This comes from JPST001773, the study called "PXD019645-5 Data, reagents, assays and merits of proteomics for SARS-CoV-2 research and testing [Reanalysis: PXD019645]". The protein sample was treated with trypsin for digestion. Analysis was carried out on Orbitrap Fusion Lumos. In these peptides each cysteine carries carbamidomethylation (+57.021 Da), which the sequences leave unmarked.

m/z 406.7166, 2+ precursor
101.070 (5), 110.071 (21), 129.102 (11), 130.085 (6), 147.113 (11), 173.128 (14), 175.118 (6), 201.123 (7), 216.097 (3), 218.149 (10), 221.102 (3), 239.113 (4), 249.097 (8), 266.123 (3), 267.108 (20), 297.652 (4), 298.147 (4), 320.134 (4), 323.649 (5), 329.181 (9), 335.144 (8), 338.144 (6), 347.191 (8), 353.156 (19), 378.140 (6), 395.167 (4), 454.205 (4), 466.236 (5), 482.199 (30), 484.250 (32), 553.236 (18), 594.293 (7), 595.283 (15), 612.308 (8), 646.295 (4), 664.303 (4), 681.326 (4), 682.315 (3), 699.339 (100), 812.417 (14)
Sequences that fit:
  ISQHEAK [0.99]
Molecular formula: C34H57N11O12
Error: -0.2 ppm
Matched intensity: 86%
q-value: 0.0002
Precursor neutral mass: 811.419 Da
Order not shown by the fragments: none
Annotation:
699.339 → y6
484.250 → y4
482.199 → SQHE internal
110.071 → imm H
267.108 → HE internal
353.156 → SQH internal
595.283 → b5
173.128 → a2
129.102 → y1-H2O
147.113 → y1
218.149 → y2
329.181 → b3
612.308 → y5
335.144 → SQH-H2O internal
249.097 → HE-H2O internal
347.191 → y3
201.123 → b2
594.293 → y5-H2O
130.085 → y1-NH3
338.144 → HEA internal
466.236 → b4
101.070 → imm Q
681.326 → y6-H2O
320.134 → HEA-H2O internal
395.167 → QHE internal
297.652 → y5-H2O 2+
239.113 → HE-CO internal
298.147 → b5 2+
682.315 → y6-NH3
216.097 → SQ internal
266.123 → QH internal